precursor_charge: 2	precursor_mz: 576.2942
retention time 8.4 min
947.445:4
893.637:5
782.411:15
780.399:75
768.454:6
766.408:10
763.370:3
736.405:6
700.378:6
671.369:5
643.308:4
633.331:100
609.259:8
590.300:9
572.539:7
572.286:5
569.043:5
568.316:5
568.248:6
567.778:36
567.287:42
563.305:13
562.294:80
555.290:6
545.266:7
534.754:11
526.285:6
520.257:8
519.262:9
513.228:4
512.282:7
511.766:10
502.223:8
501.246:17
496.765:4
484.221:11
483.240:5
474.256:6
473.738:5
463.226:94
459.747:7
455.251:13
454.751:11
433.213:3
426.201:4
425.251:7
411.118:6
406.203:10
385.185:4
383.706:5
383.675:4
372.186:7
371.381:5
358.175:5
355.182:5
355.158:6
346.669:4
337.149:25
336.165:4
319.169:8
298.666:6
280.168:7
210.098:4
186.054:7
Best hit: ENKFAVGSGSR
Confidence: near certain
Mods: none
Formula: C48H78N16O17
Precursor error: +0.7 ppm
Matched intensity: 64%
Bonds covered: 8 of 10
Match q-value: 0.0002
Neutral mass: 1150.574 Da
Marked peaks: 633.331 is y(7), 463.226 is y(5), 562.294 is y(6), 780.399 is y(8), 567.287 is prec-H2O 2+, 567.778 is prec-NH3 2+, 501.246 is b(4)-H2O, 454.751 is y(9) 2+, 511.766 is y(10) 2+, 406.203 is y(4), 590.300 is b(5), 519.262 is b(4), 319.169 is y(3), 502.223 is b(4)-NH3, 372.186 is b(3), 545.266 is y(6)-NH3, 355.158 is b(3)-NH3, 572.286 is b(5)-H2O, 763.370 is y(8)-NH3

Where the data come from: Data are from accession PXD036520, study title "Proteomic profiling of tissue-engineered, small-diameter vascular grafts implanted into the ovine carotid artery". The biological source of the sample is Ovis aries. The sample was digested using trypsin. Mass spectrometer: timsTOF Pro.